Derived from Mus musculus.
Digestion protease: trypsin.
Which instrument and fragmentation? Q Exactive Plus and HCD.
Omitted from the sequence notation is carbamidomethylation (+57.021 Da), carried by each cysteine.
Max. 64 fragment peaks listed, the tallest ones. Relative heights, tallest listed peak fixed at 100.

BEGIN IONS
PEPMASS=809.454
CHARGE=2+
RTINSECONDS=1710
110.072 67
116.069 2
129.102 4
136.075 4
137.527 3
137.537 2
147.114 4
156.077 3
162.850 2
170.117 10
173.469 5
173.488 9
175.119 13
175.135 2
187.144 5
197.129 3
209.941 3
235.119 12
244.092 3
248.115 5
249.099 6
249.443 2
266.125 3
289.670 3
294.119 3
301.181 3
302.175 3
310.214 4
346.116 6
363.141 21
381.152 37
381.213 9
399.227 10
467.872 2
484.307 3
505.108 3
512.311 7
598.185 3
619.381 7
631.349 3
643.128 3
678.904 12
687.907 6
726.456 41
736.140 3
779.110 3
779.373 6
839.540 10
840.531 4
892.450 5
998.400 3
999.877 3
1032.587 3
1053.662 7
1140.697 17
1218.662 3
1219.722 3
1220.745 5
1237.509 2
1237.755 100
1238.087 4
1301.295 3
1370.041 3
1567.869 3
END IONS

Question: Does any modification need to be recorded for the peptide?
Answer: Yes; hydroxyisobutyrylation on K6.

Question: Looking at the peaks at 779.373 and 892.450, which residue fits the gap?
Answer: The separation is 113.077, consistent with leucine or isoleucine (L/I) at residue mass 113.084.

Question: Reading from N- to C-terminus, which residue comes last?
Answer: Arginine [R].

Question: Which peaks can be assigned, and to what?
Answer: 175.12 [y1 +R], 726.46 [y6], 839.54 [y7 +I], 1053.66 [y8 +K(hib)], 1140.70 [y9 +S], 1237.76 [y10 +P], 619.38 [y10^2], 687.91 [y11^2 +H], 244.09 [b2 +DQ], 381.15 [b3 +H], 779.37 [b6 +PSK(hib)], 892.45 [b7 +I], 512.31 [y4-H2O], 1219.72 [y10-H2O], 1220.75 [y10-NH3], 678.90 [y11-H2O^2], 363.14 [b3-H2O], 197.13 [internal PV], 235.12 [internal HP], 266.13 [internal QH], 310.21 [internal IPV], 381.21 [internal PSK(hib)-H2O], 399.23 [internal PSK(hib)], 110.07 [imm. H]

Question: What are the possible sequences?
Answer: DQHPSK(hib)IPVIIER
Confidence: very likely, 90%